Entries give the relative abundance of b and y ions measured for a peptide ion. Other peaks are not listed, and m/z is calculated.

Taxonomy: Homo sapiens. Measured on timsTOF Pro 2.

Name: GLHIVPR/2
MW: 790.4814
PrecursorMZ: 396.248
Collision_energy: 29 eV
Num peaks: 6
272.172 77 y2
308.172 17 b3
371.240 43 y3
421.256 31 b4
484.324 100 y4
621.383 14 y5

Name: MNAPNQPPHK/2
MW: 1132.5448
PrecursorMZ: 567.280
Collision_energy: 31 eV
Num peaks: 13
246.091 59 b2
284.172 34 y2
317.128 7 b3
381.224 25 y3
478.277 100 y4
528.224 20 b5
606.336 6 y5
656.282 6 b6
720.379 13 y6
817.432 43 y7
888.469 13 y8
987.447 13 b9
1002.512 6 y9

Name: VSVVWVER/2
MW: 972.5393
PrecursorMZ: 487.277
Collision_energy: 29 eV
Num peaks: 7
286.176 30 b3
304.162 36 y2
403.230 26 y3
589.309 50 y4
688.378 100 y5
787.446 24 y6
874.478 26 y7

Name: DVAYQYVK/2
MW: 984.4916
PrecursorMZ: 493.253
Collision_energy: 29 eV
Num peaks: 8
215.103 15 b2
246.181 17 y2
286.140 23 b3
409.245 33 y3
449.203 26 b4
537.303 32 y4
700.366 38 y5
771.404 100 y6

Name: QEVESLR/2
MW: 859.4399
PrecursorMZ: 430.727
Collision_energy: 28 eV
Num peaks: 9
258.108 6 b2
288.203 9 y2
357.177 6 b3
375.235 37 y3
504.278 44 y4
573.251 5 b5
603.346 100 y5
686.336 4 b6
732.389 19 y6

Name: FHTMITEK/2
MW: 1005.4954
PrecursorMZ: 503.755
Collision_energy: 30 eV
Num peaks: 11
276.155 30 y2
285.135 100 b2
377.203 10 y3
386.182 46 b3
490.287 44 y4
517.223 35 b4
621.328 47 y5
630.307 14 b5
722.375 32 y6
731.354 17 b6
859.434 19 y7

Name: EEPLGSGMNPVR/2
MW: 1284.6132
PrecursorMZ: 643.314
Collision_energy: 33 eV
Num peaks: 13
259.092 23 b2
356.145 8 b3
371.240 66 y3
469.229 24 b4
485.283 33 y4
526.251 33 b5
616.324 36 y5
670.304 29 b7
673.345 77 y6
760.377 100 y7
817.398 57 y8
930.483 18 y9
1027.535 9 y10